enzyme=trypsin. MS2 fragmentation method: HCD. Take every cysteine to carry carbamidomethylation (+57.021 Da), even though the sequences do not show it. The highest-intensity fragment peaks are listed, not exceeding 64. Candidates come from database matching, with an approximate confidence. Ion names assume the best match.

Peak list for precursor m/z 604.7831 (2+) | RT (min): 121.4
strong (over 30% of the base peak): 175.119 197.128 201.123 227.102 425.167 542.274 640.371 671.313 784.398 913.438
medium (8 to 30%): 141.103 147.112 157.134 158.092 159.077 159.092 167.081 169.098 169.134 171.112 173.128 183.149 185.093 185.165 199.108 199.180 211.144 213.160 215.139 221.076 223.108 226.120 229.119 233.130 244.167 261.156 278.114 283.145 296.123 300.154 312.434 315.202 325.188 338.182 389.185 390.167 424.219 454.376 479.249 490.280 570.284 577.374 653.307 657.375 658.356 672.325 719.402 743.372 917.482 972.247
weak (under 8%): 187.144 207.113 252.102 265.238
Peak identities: y1 at 175.119, y2 at 338.182, y4 at 542.274, y5 at 671.313, y6 at 784.398, y7 at 913.438, b3 at 296.123, b4 at 425.167, y1-NH3 at 158.092, y5-H2O at 653.307, b3-H2O at 278.114, IEG internal at 300.154
Putative peptide: [Gln->pyro-Glu]-QSPEIEGFYR, probability 99%
PTMs: cyclisation to pyroglutamate on the N-terminus
Theoretical neutral mass: 1207.5510 Da
Error: +0.6 ppm
Intensity explained: 34%
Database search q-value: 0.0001
Measured neutral mass: 1207.552 Da
Order not fixed by the main ion series: Q1-P3, G7-F8